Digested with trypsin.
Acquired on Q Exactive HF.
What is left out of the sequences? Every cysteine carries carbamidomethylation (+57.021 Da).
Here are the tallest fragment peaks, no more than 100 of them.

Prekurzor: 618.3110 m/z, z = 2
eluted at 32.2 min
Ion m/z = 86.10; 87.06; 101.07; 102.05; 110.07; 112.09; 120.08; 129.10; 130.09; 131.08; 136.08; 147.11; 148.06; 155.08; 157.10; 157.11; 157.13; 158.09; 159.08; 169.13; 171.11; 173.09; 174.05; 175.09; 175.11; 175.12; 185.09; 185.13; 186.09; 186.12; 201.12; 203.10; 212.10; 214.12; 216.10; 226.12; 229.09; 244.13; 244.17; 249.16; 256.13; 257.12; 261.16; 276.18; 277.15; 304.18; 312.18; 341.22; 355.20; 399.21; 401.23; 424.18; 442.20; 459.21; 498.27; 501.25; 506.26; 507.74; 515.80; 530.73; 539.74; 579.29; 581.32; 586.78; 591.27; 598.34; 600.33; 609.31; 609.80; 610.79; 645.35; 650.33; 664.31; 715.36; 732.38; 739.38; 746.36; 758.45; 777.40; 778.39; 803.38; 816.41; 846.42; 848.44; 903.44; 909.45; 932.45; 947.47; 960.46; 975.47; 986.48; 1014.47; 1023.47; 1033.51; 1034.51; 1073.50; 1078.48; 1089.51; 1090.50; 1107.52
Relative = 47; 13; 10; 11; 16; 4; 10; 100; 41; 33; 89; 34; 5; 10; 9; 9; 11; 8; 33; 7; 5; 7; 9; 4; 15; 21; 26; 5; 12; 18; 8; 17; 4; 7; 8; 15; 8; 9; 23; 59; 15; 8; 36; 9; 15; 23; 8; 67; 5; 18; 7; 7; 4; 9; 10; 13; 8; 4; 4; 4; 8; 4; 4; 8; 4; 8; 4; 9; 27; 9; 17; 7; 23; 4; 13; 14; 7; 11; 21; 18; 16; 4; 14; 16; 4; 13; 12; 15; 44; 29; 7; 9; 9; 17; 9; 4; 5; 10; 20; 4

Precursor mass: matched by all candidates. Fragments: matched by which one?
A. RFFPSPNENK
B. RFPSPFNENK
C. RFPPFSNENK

Answer: C

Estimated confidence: 0.99
Peaks accounted for: 147.11 (y1); 261.16 (y2); 591.27 (y5); 932.45 (y8); 304.18 (b2); 401.23 (b3); 498.27 (b4); 645.35 (b5); 732.38 (b6); 846.42 (b7); 975.47 (b8); 1089.51 (b9); 129.10 (y1-H2O); 130.09 (y1-NH3); 244.13 (y2-NH3); 715.36 (b6-NH3); 276.18 (a2); 947.47 (a8); 609.31 (prec-H2O++); 609.80 (prec-NH3++); 87.06 (Imm-N); 102.05 (Imm-E); 112.09 (Imm-R-NH3); 120.08 (Imm-F)
Likely interfering peptide: TTANAIYCPPK (2+), giving 203.10 (b2); 244.17 (y2); 341.22 (y3); 664.31 (y5); 777.40 (y6); 1033.51 (y9)